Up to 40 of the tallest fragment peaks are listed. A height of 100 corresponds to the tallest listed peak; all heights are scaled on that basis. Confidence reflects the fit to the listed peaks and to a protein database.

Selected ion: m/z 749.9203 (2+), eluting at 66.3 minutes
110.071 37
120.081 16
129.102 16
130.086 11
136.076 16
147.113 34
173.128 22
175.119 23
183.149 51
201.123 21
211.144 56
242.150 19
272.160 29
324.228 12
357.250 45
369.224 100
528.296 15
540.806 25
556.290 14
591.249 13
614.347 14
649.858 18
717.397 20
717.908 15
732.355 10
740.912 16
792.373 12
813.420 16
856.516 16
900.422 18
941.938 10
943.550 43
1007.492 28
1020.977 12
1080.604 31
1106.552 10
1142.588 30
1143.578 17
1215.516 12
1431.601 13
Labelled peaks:
147.113 → y1
357.250 → y3
856.516 → y8
943.550 → y9
1080.604 → y10
540.806 → y10^2
649.858 → y12^2
201.123 → b2
272.160 → b3
556.290 → b5
813.420 → b8
1142.588 → b11
129.102 → y1-H2O
130.086 → y1-NH3
173.128 → a2
528.296 → a5
740.912 → parent-H2O^2
183.149 → int. PI-CO
211.144 → int. PI
110.071 → imm H
120.081 → imm F
Best hit: SIAFHSAVSLEPIK, probability 0.99
Formula: C69H111N17O20; Monoisotopic mass: 1497.8191 Da; Mass error: +4.6 ppm; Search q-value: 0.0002; Organism: Rattus norvegicus; Precursor neutral mass: 1497.826 Da

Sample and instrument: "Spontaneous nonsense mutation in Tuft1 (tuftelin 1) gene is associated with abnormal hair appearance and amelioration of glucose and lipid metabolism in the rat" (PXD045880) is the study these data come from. Organism of origin: Rattus norvegicus. Conditions of this sample: strain: BXH6 recombinant inbred; material: liver; genotype: wild type. Protein cleavage by trypsin. Precursors were fragmented using HCD; instrument: Orbitrap Exploris 480.